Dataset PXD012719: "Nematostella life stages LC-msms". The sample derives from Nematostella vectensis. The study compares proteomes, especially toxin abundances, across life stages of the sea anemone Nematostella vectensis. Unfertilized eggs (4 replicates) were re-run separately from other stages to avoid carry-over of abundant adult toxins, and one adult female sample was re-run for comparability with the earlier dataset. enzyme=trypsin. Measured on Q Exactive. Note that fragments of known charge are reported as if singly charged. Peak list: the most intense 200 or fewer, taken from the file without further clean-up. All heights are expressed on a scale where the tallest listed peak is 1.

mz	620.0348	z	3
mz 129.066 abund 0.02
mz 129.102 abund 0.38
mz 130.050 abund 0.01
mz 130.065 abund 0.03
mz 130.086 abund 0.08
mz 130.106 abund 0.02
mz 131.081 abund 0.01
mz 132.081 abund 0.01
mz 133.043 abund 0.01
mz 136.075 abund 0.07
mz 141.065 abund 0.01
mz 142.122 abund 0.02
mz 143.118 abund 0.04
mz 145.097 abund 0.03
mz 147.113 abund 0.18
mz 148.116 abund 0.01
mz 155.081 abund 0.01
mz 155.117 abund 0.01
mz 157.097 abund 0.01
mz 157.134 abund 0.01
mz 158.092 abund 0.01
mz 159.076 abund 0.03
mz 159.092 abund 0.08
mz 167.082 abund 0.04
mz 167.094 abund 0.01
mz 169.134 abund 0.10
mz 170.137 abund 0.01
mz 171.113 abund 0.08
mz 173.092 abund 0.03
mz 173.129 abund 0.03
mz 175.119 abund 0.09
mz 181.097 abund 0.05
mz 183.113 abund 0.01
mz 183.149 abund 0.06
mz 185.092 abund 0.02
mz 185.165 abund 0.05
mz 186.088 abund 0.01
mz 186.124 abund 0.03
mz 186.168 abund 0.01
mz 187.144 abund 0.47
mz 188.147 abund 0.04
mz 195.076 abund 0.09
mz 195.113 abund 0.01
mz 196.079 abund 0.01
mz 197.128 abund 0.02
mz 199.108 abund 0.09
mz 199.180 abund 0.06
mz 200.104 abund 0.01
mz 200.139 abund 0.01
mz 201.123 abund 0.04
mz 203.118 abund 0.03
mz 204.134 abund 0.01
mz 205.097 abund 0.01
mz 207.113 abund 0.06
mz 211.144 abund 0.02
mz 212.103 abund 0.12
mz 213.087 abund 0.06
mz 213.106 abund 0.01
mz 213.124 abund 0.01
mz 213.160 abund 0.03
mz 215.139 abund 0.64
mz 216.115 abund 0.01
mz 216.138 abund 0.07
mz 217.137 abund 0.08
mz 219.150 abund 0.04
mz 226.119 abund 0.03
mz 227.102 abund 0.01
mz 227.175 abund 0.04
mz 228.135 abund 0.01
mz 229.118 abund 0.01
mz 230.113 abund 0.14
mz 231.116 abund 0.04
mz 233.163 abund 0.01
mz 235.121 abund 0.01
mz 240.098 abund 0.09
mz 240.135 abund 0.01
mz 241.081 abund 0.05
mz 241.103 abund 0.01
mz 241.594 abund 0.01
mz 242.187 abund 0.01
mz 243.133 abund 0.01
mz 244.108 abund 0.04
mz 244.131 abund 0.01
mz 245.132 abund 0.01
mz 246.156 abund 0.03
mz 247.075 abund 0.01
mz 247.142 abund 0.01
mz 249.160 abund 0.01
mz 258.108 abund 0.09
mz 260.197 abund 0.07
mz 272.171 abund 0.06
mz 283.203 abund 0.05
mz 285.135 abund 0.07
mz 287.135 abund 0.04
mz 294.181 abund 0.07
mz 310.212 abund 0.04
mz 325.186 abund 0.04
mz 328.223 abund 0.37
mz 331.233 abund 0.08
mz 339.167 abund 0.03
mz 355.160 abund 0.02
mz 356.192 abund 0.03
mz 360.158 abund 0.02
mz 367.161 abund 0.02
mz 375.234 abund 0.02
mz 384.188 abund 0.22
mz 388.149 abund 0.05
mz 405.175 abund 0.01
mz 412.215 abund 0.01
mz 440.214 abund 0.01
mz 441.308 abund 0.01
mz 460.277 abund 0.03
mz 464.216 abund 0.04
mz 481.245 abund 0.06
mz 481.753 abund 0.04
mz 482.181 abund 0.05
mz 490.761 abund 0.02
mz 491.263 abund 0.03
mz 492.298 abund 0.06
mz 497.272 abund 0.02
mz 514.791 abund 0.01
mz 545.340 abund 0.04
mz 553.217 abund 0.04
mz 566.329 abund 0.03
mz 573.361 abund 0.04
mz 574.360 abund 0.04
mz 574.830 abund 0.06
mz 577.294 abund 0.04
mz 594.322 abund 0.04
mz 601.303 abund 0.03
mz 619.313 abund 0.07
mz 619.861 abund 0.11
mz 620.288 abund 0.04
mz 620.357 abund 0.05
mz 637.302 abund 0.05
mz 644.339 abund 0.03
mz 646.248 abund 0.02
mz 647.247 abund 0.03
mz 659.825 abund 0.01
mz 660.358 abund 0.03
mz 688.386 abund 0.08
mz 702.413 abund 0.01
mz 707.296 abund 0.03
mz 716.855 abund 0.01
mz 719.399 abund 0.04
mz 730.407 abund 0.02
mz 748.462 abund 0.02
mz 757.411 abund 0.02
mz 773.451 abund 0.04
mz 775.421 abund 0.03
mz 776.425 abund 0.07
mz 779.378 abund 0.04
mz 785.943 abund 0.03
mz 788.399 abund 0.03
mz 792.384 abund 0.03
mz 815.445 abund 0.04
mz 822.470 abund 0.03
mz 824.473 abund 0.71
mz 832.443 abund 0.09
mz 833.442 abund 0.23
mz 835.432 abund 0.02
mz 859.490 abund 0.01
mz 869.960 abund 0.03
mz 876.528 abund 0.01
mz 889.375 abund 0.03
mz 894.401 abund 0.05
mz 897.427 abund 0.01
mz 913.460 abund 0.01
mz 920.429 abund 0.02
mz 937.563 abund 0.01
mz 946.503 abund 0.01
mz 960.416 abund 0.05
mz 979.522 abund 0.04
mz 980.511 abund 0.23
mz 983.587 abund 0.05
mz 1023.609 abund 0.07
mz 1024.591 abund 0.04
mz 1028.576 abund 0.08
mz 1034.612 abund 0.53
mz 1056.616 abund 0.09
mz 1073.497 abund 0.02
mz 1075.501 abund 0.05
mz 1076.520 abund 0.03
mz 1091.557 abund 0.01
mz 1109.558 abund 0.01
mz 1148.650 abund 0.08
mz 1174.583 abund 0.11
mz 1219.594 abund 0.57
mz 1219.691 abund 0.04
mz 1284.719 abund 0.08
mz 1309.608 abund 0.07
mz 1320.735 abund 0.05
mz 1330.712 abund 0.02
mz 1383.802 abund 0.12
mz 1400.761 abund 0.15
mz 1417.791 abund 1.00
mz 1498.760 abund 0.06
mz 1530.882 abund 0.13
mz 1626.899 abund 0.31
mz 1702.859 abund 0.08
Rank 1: TLLLPTANPLPQAQKPR
Confidence: almost certain, 99%
Other candidates: none close
Mass error: -0.6 ppm
Bonds covered: 10 of 16
Protein: Kinetochore-associated protein 1 (NEMVEDRAFT_v1g204547, A7RZQ2)
Taxon: Nematostella vectensis
Order not shown by the fragments: T1-L2, N8-P9, P11-K15
Ions assigned:
mz,ion
175.12,y1
272.17,y2
937.56,y8
1148.65,y10
574.83,y10^2+
1219.69,y11
1320.74,y12
1417.79,y13
1530.88,y14
215.14,b2
328.22,b3
441.31,b4
1034.61,b10
158.09,y1-NH3
1400.76,y13-NH3
197.13,b2-H2O
310.21,b3-H2O
187.14,a2
287.14,int TAN
325.19,int NPL
384.19,int PTAN
594.32,int PTANPL
188.15,a2 13C